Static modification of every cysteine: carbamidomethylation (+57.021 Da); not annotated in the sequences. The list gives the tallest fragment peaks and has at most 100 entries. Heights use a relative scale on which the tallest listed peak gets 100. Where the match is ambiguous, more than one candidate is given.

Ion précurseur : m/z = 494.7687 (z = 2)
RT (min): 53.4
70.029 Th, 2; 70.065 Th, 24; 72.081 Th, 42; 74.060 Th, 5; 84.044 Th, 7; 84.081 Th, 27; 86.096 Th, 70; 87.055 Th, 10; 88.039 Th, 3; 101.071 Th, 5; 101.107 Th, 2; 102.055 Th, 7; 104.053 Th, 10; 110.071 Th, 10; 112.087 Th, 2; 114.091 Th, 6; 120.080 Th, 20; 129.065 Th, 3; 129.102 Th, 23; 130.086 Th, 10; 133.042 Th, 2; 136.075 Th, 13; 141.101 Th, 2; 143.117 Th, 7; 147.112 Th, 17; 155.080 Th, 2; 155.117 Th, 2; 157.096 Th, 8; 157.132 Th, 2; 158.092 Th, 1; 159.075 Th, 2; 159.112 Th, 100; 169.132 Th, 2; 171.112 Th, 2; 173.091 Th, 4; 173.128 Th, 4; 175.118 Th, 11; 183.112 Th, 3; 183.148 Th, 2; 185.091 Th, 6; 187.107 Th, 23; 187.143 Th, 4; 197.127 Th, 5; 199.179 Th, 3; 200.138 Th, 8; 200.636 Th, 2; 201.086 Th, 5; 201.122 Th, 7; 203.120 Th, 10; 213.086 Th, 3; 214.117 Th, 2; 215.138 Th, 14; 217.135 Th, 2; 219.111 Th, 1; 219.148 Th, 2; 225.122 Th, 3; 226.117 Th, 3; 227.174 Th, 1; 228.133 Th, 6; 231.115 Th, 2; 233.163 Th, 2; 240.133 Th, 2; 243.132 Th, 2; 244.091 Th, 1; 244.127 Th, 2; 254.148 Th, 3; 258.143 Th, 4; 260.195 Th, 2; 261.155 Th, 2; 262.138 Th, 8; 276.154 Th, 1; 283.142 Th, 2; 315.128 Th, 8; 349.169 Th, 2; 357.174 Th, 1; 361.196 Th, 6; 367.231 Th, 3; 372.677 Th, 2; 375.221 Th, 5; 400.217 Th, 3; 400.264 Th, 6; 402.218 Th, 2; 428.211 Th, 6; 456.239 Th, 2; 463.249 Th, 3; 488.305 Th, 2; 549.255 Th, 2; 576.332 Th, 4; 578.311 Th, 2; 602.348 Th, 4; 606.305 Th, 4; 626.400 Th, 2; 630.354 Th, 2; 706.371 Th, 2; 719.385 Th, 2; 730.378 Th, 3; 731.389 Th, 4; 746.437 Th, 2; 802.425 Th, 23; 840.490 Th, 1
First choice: SVAENLLDK (almost certain, 99%)
Molecular formula: C42H73N11O16
Cleavages seen: 7 of 8
Species: Sparus aurata
Annotated peaks: 72.081 imm V, 84.044 imm E-H2O, 84.081 imm K-NH3, 86.096 imm L/I, 87.055 imm N, 88.039 imm D, 101.107 imm K, 102.055 imm E, 129.102 y1-H2O, 130.086 y1-NH3, 143.117 internal VA-CO, 147.112 y1, 159.112 a2, 171.112 internal VA, 173.091 internal AE-CO, 187.107 b2, 199.179 internal LL-CO, 200.138 internal NL-CO, 201.086 internal AE, 227.174 internal LL, 228.133 internal NL, 240.133 b3-H2O, 244.091 internal EN, 244.127 y2-H2O, 258.143 b3, 262.138 y2, 315.128 internal AEN, 357.174 internal ENL, 375.221 y3, 428.211 internal AENL, 456.239 internal NLLD, 488.305 y4, 602.348 y5, 731.389 y6, 802.425 y7

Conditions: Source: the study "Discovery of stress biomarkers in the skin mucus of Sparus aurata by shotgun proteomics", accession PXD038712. Origin (species): Sparus aurata. Conditions of this sample: material: skin mucus; treatment: hypoxia. The protease here was trypsin. Instrument for these spectra: Q Exactive.